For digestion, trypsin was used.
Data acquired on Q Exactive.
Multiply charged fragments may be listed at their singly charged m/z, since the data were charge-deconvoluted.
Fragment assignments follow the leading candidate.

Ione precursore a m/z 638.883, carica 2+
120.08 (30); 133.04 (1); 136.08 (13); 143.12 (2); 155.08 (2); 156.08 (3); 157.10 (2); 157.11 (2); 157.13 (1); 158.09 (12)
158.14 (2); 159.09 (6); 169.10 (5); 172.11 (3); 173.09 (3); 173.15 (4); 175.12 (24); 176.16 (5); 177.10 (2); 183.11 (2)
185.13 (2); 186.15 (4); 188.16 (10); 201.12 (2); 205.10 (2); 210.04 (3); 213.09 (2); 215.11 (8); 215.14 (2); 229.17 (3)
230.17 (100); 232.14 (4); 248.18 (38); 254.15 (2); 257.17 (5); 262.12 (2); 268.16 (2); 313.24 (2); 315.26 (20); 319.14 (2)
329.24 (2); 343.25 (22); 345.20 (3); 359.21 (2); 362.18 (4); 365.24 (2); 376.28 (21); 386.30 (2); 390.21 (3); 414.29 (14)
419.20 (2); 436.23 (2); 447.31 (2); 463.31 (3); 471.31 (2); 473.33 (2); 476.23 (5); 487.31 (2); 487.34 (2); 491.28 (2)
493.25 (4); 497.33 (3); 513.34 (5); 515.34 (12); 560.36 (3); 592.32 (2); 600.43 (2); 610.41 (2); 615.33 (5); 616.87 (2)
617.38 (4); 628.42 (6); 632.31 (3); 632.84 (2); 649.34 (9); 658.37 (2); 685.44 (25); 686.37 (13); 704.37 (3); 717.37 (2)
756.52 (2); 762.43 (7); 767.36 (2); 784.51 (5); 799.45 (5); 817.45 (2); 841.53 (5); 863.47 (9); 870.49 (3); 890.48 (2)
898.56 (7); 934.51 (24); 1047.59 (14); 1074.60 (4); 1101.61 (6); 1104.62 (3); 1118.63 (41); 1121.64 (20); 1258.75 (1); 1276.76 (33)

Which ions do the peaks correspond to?
120.08: Imm-F | 157.11: y1-18 | 158.09: y1-17 | 175.12: y1 | 215.11: y2-17 | 230.17: whole tag | 232.14: y2 | 262.12: int GGF | 315.26: a1 | 319.14: int GGFG | 343.25: b1 | 362.18: y3-17 | 386.30: a2 | 414.29: b2 | 419.20: y4-17 | 436.23: y4 | 476.23: y5-17 | 487.34: a3 | 493.25: y5 | 497.33: b3-18 | 515.34: b3 | 592.32: y6 | 600.43: a4 | 610.41: b4-18 | 628.42: b4 | 632.31: y7-17 | 649.34: y7 | 685.44: b5 | 756.52: a6 | 762.43: y8 | 784.51: b6 | 841.53: b7 | 863.47: y9 | 898.56: b8 | 934.51: y10 | 1276.76: prec

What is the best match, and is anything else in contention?
- [+229.1629]-IATLGVGGFGR, probability 99%

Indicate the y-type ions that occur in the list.
y1, y2, y4, y5, y6, y7, y8, y9 and y10.

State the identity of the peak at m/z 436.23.
m/z 436.23 corresponds to y4, i.e. the last 4 residues (GFGR), charge 1+.

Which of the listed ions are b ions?
b1, b2, b3, b4, b5, b6, b7 and b8.

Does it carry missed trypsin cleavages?
Missed sites: 0.